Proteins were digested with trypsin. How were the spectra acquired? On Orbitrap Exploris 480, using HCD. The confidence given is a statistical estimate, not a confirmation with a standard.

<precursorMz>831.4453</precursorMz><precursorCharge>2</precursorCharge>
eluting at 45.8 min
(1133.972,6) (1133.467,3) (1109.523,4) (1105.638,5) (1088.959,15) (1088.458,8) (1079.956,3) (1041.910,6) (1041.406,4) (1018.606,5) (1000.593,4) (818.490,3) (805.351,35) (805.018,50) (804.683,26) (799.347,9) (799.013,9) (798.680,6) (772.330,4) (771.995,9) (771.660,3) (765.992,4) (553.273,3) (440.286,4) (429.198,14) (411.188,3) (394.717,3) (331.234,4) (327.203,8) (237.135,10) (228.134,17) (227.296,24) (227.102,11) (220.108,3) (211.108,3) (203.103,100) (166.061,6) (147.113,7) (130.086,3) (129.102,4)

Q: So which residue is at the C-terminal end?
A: S, serine.

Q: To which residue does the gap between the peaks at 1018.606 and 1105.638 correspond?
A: Delta = 87.032; match: serine (S) (residue mass 87.032).

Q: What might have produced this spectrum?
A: VQVLLGAHSLSQPEPS (confidence 99%)

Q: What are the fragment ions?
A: y2 at 203.103; b2-17 at 211.108; b2 at 228.134; b3 at 327.203; y4-18 at 411.188; y4 at 429.198; b4 at 440.286; b8 at 818.490; b10-18 at 1000.593; b10 at 1018.606; b11 at 1105.638; y11 at 1109.523